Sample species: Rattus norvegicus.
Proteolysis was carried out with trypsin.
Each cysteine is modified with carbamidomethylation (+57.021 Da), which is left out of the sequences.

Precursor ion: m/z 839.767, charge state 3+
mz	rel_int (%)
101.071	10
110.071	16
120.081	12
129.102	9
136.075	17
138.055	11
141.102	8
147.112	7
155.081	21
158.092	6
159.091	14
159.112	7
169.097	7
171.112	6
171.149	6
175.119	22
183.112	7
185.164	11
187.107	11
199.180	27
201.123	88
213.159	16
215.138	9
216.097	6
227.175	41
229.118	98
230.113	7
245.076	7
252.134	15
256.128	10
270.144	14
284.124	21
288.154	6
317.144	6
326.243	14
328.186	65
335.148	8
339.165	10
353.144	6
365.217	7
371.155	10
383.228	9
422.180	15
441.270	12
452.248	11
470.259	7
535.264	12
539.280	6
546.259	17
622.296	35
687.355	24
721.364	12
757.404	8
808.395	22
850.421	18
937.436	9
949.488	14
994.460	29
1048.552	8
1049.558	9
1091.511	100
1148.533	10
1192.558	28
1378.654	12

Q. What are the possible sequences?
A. DIVLTQSPATLSVTPGESVSLSCR (99%)

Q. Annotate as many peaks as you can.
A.
ion	m/z
Q immonium	101.071
int(PA-CO)	141.102
int(PG)	155.081
y1-NH3	158.092
int(SV-CO)	159.112
int(PA)	169.097
y1	175.119
int(IV-CO)	185.164
int(SV)	187.107
a2	201.123
int(IV)	213.159
int(LT)	215.138
int(QS)	216.097
b2	229.118
int(TQ)	230.113
int(PAT-H2O)	252.134
int(SPA)	256.128
int(PAT)	270.144
int(PGE)	284.124
int(SVT)	288.154
int(TQS)	317.144
int(IVL)	326.243
b3	328.186
y2	335.148
int(PGES)	371.155
int(PATL)	383.228
y3	422.180
b4	441.270
int(PATLS)	470.259
y4	535.264
y10^2	546.259
y5	622.296
y6	721.364
b7	757.404
y7	808.395
y8	937.436
y9	994.460
y10	1091.511
y11	1192.558
y13	1378.654

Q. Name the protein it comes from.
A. Ig-like domain-containing protein (ENSRNOG00000067079, A0A8I6AB22), residues 1 to 24.

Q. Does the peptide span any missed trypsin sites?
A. Count: 0.

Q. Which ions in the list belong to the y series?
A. y1, y2, y3, y4, y5, y6, y7, y8, y9, y10, y11 and y13.